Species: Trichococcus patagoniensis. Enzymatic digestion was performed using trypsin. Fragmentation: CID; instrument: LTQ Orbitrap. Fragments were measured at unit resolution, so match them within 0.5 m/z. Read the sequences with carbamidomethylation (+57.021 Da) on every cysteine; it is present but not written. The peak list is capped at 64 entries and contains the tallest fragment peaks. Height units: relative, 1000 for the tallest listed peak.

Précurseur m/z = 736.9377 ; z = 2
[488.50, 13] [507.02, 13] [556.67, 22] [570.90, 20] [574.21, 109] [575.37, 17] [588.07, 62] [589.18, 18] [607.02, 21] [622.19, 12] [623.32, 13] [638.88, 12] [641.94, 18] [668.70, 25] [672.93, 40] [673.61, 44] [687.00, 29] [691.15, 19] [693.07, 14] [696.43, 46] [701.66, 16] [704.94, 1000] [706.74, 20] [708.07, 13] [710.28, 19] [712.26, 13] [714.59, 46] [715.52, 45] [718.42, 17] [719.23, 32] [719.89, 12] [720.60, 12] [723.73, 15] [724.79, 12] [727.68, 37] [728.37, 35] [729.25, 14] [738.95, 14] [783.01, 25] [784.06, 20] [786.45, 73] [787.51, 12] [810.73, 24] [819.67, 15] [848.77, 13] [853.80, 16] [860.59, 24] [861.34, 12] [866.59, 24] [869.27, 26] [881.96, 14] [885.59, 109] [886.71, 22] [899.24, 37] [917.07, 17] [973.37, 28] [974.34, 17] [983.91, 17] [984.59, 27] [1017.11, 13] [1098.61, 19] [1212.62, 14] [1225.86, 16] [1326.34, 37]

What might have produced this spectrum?
- M(ox)INNVVLVGRLTK - fairly confident
- M(ox)INNVVLVGRITK - doubtful

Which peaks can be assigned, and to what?
885.59: y8; 574.21: y5; 786.45: y7; 588.07: b5; 899.24: b8; 984.59: y9; 886.71: y8 isotope; 607.02: y11++; 589.18: b5 isotope; 575.37: y5 isotope; 787.51: y7 isotope

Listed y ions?
y5, y7, y8, y9 and y11.

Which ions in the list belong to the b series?
b5 and b8.

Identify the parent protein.
Single-stranded DNA-binding protein (C8U37_11359, A0A2T5IIM9), residues 1 to 13 (not unique: other genes encoding it, 1).

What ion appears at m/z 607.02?
m/z 607.02 is due to y11++, that is, the last 11 residues (NNVVLVGRLTK), charge 2+.